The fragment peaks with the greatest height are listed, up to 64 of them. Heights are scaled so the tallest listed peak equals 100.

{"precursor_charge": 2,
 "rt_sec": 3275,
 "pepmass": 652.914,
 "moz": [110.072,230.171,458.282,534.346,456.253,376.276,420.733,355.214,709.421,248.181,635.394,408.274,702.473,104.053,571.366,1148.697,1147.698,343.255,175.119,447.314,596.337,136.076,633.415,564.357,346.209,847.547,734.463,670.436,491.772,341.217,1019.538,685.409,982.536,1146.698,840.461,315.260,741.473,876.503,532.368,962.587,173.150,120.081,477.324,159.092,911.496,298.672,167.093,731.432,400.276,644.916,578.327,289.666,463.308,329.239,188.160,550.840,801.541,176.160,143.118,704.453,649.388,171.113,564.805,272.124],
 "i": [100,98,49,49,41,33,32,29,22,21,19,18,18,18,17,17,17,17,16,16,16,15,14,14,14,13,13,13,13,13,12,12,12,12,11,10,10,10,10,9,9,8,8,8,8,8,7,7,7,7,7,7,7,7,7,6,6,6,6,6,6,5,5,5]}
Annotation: 376.276 = y1 +K[TMT6plex]; 477.324 = y2 +T; 564.357 = y3 +S; 635.394 = y4 +A; 734.463 = y5 +V; 847.547 = y6 +I; 343.255 = b1 +[TMT6plex]-L; 458.282 = b2 +D; 571.366 = b3 +I; 670.436 = b4 +V; 741.473 = b5 +A; 315.260 = a1; 230.171 = intact tag
Putative IDs:
1. [TMT6plex]-LDIVASTK[TMT6plex], secure
Mods: a TMT 6/10/11-plex tag on the N-terminus and a TMT 6/10/11-plex tag on K8; Chemical formula: C53[13C]8H107N11[15N]2O17; Calculated mass: 1303.8117 Da; Intensity explained: 30%; Cleavages seen: 7 of 7; From protein: Beta-hexosaminidase (HEXB, A0A669ESP4); Position in protein: 383-390; Taxon: Oreochromis niloticus; Precursor neutral mass: 1303.813 Da

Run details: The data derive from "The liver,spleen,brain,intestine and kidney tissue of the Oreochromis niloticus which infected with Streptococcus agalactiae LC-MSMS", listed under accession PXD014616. Sample from Oreochromis niloticus niloticus. Conditions of this sample: fraction: 5. For digestion, trypsin was used. Mass spectrometer: Q Exactive. Fragmentation method: HCD.